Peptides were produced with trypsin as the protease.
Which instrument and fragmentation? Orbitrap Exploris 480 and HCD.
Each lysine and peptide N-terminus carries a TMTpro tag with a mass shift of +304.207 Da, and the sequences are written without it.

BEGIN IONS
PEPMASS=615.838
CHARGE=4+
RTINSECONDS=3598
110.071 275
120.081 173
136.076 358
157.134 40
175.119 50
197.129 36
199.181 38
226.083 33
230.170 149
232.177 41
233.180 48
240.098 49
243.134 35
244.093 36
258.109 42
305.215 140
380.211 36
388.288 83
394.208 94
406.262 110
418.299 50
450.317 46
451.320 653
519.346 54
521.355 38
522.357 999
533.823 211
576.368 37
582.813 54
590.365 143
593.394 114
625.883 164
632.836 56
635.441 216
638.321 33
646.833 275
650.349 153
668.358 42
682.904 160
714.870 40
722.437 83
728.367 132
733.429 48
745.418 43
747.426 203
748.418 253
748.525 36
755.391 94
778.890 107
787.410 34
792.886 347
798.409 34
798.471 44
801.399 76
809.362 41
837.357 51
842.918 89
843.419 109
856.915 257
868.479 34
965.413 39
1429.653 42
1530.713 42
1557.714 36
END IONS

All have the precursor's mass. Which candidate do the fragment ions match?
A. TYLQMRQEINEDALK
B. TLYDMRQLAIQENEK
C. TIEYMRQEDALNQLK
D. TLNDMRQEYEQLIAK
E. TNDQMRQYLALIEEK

Option D. Matched b and y ion counts: 3 for A, 3 for B, 3 for C, 11 for D and 2 for E.

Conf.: secure, 99%
Peak identities: [(136.076, "imm. Y"), (240.098, "int(QE-18)"), (258.109, "int(QE)"), (305.215, "tag ion"), (406.262, "b1"), (451.320, "y1"), (519.346, "b2"), (522.357, "y2"), (635.441, "y3"), (638.321, "b8-17^2+"), (646.833, "b8^2+"), (728.367, "b9^2+"), (748.418, "b4"), (748.525, "y4"), (792.886, "b10^2+"), (856.915, "b11^2+")]